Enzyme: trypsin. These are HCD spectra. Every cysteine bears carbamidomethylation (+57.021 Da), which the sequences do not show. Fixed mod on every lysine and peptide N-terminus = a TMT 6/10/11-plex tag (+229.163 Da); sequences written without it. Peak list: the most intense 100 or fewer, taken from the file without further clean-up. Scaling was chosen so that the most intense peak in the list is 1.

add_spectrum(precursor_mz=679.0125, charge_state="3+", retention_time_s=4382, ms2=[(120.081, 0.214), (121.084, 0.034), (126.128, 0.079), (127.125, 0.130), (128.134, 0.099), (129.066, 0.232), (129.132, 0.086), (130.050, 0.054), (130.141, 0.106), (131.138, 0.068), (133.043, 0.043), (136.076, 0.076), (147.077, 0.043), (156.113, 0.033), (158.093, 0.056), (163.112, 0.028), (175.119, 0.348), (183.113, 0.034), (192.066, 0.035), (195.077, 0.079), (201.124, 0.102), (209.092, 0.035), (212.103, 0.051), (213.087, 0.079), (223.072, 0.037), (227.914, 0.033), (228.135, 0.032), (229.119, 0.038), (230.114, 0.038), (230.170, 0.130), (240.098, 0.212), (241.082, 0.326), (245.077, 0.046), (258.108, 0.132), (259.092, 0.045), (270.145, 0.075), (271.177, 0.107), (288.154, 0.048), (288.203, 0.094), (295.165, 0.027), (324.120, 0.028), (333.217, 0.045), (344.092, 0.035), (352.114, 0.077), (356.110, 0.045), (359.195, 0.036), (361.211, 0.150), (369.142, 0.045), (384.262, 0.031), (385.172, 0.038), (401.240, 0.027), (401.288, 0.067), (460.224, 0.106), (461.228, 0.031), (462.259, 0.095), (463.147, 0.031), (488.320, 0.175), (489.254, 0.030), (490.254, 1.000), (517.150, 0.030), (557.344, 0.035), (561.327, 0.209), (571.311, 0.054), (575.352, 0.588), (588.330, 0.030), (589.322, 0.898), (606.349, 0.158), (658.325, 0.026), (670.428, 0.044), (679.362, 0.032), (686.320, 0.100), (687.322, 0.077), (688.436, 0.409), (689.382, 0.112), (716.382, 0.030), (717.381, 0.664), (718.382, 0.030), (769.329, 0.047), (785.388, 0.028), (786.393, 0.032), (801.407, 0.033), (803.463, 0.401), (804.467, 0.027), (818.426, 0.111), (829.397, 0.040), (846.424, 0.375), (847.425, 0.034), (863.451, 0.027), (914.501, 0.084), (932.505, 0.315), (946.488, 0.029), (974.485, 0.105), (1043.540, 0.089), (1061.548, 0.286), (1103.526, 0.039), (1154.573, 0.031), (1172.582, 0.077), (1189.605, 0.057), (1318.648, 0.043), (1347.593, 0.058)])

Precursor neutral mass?
Using (m/z − 1.00728) × 3, the mass is 2034.016 Da.

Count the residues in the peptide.
The peptide has 15 residues.

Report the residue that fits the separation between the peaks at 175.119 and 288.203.
The spacing of 113.084 matches leucine or isoleucine (L/I), whose residue mass is 113.084.

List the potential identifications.
* MEVQEQEEDISSLIR, confident

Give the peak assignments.
126.128 reporter ion
127.125 reporter ion
128.134 reporter ion
129.132 reporter ion
130.141 reporter ion
131.138 reporter ion
158.093 y1-NH3
175.119 y1
183.113 IS-H2O internal
201.124 IS internal
228.135 VQ internal
229.119 EV internal
230.114 QE-CO internal
230.170 cleaved tag
240.098 QE-H2O internal
241.082 EE-H2O internal
245.077 ED internal
258.108 QE internal
259.092 EE internal
270.145 ISS-H2O internal
271.177 y2-NH3
288.154 ISS internal
288.203 y2
333.217 a1
361.211 b1
384.262 y3-NH3
401.240 ISSL internal
401.288 y3
462.259 a2
488.320 y4
490.254 b2
557.344 y5-H2O
561.327 a3
571.311 b3-H2O
575.352 y5
589.322 b3
670.428 y6-H2O
688.436 y6
689.382 a4
717.381 b4
718.382 b4 13C
803.463 y7
804.467 y7 13C
818.426 a5
829.397 b5-NH3
846.424 b5
847.425 b5 13C
914.501 y8-H2O
932.505 y8
946.488 a6
974.485 b6
1043.540 y9-H2O
1061.548 y9
1103.526 b7
1172.582 y10-NH3
1189.605 y10
1318.648 y11
1347.593 b9

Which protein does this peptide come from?
DNA-dependent protein kinase catalytic subunit (PRKDC, P78527), residues 3218 to 3232.

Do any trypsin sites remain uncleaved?
No missed cleavages.

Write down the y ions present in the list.
y1, y2, y3, y4, y5, y6, y7, y8, y9, y10 and y11.

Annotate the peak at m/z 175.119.
Peak at m/z 175.119, assigned y1: the last residue (R), charge 1+.